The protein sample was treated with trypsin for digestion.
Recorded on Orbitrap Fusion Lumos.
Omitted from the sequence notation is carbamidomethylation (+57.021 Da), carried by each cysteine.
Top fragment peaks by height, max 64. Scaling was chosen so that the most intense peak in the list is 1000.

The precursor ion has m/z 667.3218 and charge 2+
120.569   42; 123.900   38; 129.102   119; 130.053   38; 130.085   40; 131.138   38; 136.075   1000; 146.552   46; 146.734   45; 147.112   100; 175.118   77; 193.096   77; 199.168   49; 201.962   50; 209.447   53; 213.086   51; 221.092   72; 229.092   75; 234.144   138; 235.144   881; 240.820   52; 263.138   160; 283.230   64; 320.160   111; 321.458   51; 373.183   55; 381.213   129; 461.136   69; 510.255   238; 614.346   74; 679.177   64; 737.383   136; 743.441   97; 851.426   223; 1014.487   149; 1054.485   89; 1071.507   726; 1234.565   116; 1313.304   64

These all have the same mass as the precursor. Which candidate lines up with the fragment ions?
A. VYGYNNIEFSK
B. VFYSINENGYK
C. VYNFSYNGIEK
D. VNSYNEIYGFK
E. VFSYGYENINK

A. Looking at matched b and y ions, we get 11 for A, 2 for B, 4 for C, 2 for D and 2 for E.

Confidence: 99%
Fragment annotation: immonium Y at 136.075; a2 at 235.144; y9 at 1071.507; y4 at 510.255; y7 at 851.426; b2 at 263.138; y8 at 1014.487; y2 at 234.144; y6 at 737.383; y3 at 381.213; y1-H2O at 129.102; y10 at 1234.565; b3 at 320.160; y1 at 147.112; y9-NH3 at 1054.485; int(YG-CO) at 193.096; int(NN) at 229.092; int(YG) at 221.092; y1-NH3 at 130.085